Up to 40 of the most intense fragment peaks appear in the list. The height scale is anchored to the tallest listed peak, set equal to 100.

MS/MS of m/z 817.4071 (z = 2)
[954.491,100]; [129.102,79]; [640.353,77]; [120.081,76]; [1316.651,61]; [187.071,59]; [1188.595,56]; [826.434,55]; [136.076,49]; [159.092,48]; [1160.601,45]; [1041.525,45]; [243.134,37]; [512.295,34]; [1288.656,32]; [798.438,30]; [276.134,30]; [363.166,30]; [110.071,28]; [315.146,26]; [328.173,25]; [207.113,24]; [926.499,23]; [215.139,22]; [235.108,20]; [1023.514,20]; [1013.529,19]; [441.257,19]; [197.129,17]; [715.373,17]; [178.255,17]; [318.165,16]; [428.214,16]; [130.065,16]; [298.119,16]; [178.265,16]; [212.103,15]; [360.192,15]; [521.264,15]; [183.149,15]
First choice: GNRIAQWQSFQLEG [99%]
Theoretical neutral mass: 1632.8009 Da
Error: -0.7 ppm
Explained intensity: 79%
Organism: Homo sapiens
Residues the ladder does not order: G1-R3, E13-G14
Fragment ions:
y3	318.165
b3	328.173
b4	441.257
b5	512.295
b6	640.353
b7	826.434
b8	954.491
b9	1041.525
b9^2	521.264
b10	1188.595
b11	1316.651
b12^2	715.373
y2-H2O	187.071
y4-H2O	428.214
b9-H2O	1023.514
a7	798.438
a8	926.499
a9	1013.529
a10	1160.601
a11	1288.656
int(SF-CO)	207.113
int(LE-CO)	215.139
int(SF)	235.108
int(LE)	243.134
int(FQ)	276.134
int(QW)	315.146
int(QSF)	363.166
F immonium	120.081
W immonium	159.092

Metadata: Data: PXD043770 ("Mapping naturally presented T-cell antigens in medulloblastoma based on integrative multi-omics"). The sample was prepared from Homo sapiens. Conditions of this sample: material: brain tumor tissue; clinical group: medulloblastoma; extract: HLA class II immunoprecipitation (Tü39 and L243). Keep in mind that nobody digested this sample with a protease before measuring it. How were the spectra acquired? On Orbitrap Fusion Lumos, using HCD.